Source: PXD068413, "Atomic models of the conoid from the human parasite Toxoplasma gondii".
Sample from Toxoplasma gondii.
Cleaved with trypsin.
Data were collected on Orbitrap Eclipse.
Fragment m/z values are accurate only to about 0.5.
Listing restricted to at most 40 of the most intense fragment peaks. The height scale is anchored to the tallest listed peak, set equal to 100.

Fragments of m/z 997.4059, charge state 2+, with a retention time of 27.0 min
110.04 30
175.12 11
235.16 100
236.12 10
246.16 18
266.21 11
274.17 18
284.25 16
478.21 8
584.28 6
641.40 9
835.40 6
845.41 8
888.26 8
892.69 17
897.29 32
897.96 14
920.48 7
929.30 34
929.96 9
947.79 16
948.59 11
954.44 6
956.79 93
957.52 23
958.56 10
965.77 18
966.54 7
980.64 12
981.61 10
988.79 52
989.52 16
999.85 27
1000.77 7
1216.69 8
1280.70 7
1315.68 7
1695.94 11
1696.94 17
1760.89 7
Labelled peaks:
284.25: y2 +HK
1280.70: y10
929.30: y15^2
235.16: b2 +HP
266.21: y2-H2O
274.17: b3-H2O
954.44: b8-H2O
988.79: parent-H2O^2
Sequences that fit:
* HPGYC[+57.0215]VEELC[+57.0215]TC[+57.0215]GM[+15.9949]HK, probability 0.90
Matched intensity: 33%